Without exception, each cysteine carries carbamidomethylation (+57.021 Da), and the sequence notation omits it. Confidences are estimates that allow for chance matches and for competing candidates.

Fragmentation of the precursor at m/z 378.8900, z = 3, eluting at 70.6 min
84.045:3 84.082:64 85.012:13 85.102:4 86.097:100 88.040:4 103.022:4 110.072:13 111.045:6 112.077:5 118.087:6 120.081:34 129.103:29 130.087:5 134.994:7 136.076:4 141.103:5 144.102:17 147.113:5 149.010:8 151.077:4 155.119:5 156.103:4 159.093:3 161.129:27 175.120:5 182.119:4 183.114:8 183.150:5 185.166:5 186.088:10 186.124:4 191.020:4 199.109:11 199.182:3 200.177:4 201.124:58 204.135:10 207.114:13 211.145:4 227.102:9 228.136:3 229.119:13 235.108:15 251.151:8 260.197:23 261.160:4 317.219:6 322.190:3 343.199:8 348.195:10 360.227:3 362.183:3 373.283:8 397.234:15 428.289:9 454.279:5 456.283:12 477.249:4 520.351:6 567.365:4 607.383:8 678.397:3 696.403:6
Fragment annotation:
86.097 → imm L/I
84.082 → imm K-NH3
201.124 → a(2)
129.103 → y(1)-H2O
397.234 → y(7)(2+)
229.119 → b(2)
110.072 → imm H
204.135 → y(2)
696.403 → y(6)
317.219 → y(3)
454.279 → y(4)
147.113 → y(1)
130.087 → y(1)-NH3
477.249 → int PEIH
567.365 → y(5)
88.040 → a(1)
186.124 → y(2)-H2O
678.397 → y(6)-H2O
84.045 → imm E-H2O
Best hit: DLLPEIHLGK
Est. probability: 99%
Mods: none; Calculated monoisotopic mass: 1133.6445 Da; Share of listed intensity explained: 49%; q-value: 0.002; Source protein: 3-oxoacyl-(Acyl-carrier-protein) synthase, KASII (fabB, Q1Q0M9); Protein positions: 55-64; Observed mass: 1133.648 Da; Stretches of unproven order: D1-L2

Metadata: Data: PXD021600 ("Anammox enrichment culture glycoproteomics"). Species listed for the study: Candidatus Kuenenia stuttgartensis and Candidatus Brocadia sapporoensis. Experimental condition: material: enrichment culture biomass. The enzyme used for digestion was trypsin. Instrument and fragmentation method: Q Exactive, HCD.